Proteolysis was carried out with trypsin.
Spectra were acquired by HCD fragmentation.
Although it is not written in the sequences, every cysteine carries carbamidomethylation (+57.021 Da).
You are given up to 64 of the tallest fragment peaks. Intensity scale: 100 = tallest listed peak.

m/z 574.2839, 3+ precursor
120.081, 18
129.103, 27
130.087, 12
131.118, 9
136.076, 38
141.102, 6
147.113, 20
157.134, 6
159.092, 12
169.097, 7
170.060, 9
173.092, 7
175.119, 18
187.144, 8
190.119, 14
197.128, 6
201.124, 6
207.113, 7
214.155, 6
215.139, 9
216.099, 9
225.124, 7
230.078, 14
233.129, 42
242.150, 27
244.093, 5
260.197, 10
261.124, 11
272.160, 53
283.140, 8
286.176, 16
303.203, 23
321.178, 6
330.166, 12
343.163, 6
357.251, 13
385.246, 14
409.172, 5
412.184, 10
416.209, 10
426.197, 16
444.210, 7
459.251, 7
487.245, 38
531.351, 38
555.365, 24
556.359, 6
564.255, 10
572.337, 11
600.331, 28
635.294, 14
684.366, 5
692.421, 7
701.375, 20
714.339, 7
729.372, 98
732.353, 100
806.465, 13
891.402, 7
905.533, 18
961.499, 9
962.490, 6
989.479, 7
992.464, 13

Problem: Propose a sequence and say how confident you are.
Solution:
1. RMQALEPYPANESSK: high

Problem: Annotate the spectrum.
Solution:
147.113	y1+
321.178	y3+
564.255	y5+
635.294	y6+
732.353	y7+
992.464	y9+
416.209	b3+
487.245	b4+
600.331	b5+
729.372	b6+
989.479	b8+
129.103	y1-H2O+
130.087	y1-NH3+
714.339	y7-H2O+
459.251	a4+
572.337	a5+
701.375	a6+
961.499	a8+
283.140	internal PAN
412.184	internal PANE
136.076	imm(Y)

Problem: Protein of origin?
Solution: mRNA cap guanine-N(7) methyltransferase (RNMT, O43148), residues 414 to 428.